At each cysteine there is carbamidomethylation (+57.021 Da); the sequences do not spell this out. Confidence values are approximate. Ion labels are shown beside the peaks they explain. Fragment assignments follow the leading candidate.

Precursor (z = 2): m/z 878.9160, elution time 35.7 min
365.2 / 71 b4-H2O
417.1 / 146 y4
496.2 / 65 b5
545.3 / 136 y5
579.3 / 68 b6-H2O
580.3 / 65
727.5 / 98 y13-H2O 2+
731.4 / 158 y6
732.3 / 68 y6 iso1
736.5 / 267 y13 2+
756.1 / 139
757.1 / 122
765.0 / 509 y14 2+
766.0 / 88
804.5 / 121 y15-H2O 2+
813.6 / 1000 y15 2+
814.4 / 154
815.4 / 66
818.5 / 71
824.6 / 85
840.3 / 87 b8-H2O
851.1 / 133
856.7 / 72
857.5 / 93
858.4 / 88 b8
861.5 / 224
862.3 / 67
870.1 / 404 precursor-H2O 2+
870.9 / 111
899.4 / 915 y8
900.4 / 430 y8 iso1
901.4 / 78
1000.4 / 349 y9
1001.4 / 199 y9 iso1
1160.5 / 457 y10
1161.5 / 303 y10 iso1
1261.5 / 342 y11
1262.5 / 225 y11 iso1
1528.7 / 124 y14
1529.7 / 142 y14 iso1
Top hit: MPGPLTCTPAWQGQGR (0.99)
Elemental formula: C75H117N23O22S2; Precursor mass error: -0.6 ppm; Matched intensity: 81%; Bonds covered: 10 of 15; Order not fixed by the main ion series: P4-L5, P9-A10, G13-R16

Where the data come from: Sample details: run type: standard; material: synthetic tryptic peptide pool. Peptides were fragmented with CID and the spectra were recorded on Orbitrap Fusion ETD. Fragment tolerance: 0.5 m/z. Sample: chemically synthesised peptides.